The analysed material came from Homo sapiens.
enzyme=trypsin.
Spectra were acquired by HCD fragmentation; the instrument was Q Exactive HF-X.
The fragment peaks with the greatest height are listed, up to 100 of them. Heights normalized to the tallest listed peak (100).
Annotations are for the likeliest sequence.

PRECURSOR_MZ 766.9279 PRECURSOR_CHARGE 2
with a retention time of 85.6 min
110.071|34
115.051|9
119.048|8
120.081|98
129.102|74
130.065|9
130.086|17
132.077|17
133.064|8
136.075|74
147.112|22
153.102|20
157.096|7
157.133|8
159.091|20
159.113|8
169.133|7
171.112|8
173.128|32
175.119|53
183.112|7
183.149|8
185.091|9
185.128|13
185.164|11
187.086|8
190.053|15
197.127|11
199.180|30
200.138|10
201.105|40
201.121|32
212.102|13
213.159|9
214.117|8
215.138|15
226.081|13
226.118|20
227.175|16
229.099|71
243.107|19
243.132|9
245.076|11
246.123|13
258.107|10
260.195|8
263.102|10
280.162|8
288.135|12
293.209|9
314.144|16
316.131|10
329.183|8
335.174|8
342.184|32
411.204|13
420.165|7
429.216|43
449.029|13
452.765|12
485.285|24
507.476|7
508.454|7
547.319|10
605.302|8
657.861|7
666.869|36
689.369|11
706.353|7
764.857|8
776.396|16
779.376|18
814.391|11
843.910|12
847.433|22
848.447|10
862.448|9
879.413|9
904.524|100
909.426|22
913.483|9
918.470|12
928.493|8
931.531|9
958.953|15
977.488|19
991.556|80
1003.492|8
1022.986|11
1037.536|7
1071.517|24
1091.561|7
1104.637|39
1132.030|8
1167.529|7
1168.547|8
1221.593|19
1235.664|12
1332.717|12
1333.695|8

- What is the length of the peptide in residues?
  14 residues.

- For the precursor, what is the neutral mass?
  Taking the proton mass 1.00728 off the m/z and then multiplying by 2 gives 1531.841 Da.

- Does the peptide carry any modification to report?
  No.

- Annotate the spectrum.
  175.12 y1
547.32 y5
904.52 y8
452.77 y8^2
991.56 y9
1104.64 y10
666.87 y12^2
201.12 b2
429.22 b4
657.86 y12-18^2
183.11 b2-18
280.16 b3-18
411.20 b4-18
173.13 a2
316.13 internal SPM
342.18 internal PML
120.08 immonium F

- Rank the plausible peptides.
  ISPMLSPFISSVVR
Conf.: 99%
Not ruled out: nothing close

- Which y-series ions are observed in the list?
  y1, y5, y8, y9, y10 and y12.

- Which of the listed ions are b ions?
  b2 and b4.

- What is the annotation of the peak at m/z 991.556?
  That's y9 at m/z 991.556, in other words the last 9 residues (SPFISSVVR), charge 1+.

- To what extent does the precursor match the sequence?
  -1.3 ppm, based on a calculated m/z of 766.9289.